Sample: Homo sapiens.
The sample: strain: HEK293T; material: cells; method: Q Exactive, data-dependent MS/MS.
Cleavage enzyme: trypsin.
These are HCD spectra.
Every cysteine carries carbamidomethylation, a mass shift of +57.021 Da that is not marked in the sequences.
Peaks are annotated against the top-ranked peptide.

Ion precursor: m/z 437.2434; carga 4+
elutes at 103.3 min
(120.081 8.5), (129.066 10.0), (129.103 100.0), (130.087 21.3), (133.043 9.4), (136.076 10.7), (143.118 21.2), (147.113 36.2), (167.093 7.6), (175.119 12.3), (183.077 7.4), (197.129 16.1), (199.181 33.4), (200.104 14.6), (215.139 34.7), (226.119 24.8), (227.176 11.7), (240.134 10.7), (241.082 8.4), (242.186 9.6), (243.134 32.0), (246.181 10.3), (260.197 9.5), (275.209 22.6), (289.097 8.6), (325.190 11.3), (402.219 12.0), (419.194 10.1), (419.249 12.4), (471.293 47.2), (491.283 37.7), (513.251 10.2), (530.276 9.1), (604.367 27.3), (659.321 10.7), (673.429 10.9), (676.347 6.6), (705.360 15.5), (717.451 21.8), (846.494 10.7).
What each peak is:
mz,ion
129.103,y1-18
491.283,y4
147.113,y1
604.367,y5
275.209,y2
717.451,y6
130.087,y1-17
402.219,b3
659.321,b5
846.494,y7
513.251,b4-17
242.186,b2
133.043,imm. C(cam)
530.276,b4
Shortlist:
- KLCQEQLELLSEKK [0.99]
Modifications: only the fixed ones; Precursor mass error: +3.0 ppm; Backbone bonds with an ion: 10 of 13; Observed mass: 1744.944 Da; Order not fixed by the main ion series: K1-L2, Q6-L7, S11-E12